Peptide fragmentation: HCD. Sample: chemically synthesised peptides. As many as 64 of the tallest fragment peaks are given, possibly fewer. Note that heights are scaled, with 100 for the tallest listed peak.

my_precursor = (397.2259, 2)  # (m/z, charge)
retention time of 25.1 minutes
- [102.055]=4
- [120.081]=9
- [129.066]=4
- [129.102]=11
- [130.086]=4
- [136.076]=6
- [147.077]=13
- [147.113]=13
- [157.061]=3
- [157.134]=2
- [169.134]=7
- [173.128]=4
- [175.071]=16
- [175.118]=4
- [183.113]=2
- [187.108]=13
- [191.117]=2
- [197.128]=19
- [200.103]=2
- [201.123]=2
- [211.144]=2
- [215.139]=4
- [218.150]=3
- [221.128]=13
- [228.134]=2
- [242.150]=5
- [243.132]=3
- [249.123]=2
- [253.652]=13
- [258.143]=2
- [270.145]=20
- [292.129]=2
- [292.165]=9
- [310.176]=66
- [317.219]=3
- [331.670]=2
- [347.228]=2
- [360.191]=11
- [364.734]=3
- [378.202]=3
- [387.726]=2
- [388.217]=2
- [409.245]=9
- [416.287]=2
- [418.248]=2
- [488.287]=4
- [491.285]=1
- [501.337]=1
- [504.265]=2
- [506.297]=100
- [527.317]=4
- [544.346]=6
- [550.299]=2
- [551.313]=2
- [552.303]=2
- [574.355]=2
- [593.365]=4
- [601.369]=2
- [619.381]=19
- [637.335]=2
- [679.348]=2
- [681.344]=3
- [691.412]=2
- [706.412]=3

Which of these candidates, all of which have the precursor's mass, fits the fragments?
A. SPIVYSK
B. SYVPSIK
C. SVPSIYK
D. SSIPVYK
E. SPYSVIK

(D)
b and y ion matches: 2 for A, 3 for B, 4 for C, 8 for D and 2 for E.

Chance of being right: 0.99
Peaks accounted for:
y4	506.297
y2	310.176
b3-H2O	270.145
internal-PV	197.128
y5	619.381
b2	175.071
a2	147.077
y1	147.113
y4^2+	253.652
internal-PVY	360.191
y1-H2O	129.102
y2-H2O	292.165
y3	409.245
internal-PV-CO	169.134
immonium Y	136.076
y4-H2O	488.287
y1-NH3	130.086
internal-SI-CO	173.128
b2-H2O	157.061
y6	706.412
internal-SI	201.123
internal-IP	211.144
internal-SI-H2O	183.113
parent-H2O^2+	388.217